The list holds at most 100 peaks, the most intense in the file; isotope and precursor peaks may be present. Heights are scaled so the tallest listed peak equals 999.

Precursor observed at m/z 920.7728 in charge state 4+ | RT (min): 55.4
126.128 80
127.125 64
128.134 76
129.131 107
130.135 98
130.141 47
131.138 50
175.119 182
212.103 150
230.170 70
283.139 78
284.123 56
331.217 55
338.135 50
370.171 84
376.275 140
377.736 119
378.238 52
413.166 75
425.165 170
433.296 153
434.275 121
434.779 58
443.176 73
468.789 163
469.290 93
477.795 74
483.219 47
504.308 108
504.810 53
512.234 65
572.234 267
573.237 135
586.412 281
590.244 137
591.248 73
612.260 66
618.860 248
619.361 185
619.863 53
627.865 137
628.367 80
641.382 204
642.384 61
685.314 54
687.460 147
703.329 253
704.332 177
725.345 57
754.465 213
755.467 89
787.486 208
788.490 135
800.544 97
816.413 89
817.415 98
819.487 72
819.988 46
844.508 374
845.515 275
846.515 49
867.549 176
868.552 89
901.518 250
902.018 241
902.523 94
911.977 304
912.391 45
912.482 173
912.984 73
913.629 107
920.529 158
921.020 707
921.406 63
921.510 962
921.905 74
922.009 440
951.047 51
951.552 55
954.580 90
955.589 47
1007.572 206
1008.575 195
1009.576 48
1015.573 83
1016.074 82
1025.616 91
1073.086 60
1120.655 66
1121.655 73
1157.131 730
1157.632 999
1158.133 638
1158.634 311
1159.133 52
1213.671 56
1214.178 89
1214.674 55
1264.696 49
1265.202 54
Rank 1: [TMT6plex]-TPGGVLLSAQTLPADEVPAEALGIAPGRPVAVLDR
Estimated probability: 90%
Modified residues: a TMT 6/10/11-plex tag on the N-terminus | Molecular formula: C161[13C]4H276N43[15N]O50 | Calculated mass: 3679.0512 Da | Precursor error: +3.0 ppm | Protein match: Phosphonate metabolism transcriptional regulator PhnF (phnF, A0A6P1ZIZ9) | Location: 99-133 | Protein's organism: Oceanidesulfovibrio marinus | Order not shown by the fragments: P2-V5, Q10-T11, P13-A14, P18-D34
Peak annotations: reporter 126.128 | reporter 127.125 | reporter 128.134 | reporter 129.131 | reporter 130.135 | reporter 130.141 | reporter 131.138 | y1 175.119 | int PGG 212.103 | cleaved tag 230.170 | int PAD 284.123 | b1 331.217 | int PADE 413.166 | int PADEV 512.234 | b5 641.382 | b5 iso1 642.384 | b6 754.465 | b6 iso1 755.467 | b7 867.549 | b7 iso1 868.552 | y18²⁺ 901.518 | y18²⁺ iso1 902.018 | y18²⁺ iso2 902.523 | y19²⁺ 951.047 | y19²⁺ iso1 951.552 | b8 954.580 | b8 iso1 955.589 | y20²⁺ 1015.573 | y20²⁺ iso1 1016.074 | b9 1025.616 | y21²⁺ 1073.086 | y23²⁺ 1157.131 | y23²⁺ iso1 1157.632 | y23²⁺ iso2 1158.133 | y23²⁺ iso3 1158.634 | y24²⁺ 1213.671 | y24²⁺ iso1 1214.178 | y24²⁺ iso2 1214.674

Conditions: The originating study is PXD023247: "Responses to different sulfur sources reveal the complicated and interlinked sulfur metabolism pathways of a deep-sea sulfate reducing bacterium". The sample derives from Oceanidesulfovibrio marinus. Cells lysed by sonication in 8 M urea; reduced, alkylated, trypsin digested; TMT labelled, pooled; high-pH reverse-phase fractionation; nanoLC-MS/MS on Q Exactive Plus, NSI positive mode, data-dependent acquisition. Conditions of this sample: run type: fraction series; strain: CS1; material: cells. The protein sample was treated with trypsin for digestion. Fragmentation was carried out by HCD, with Q Exactive Plus as the instrument.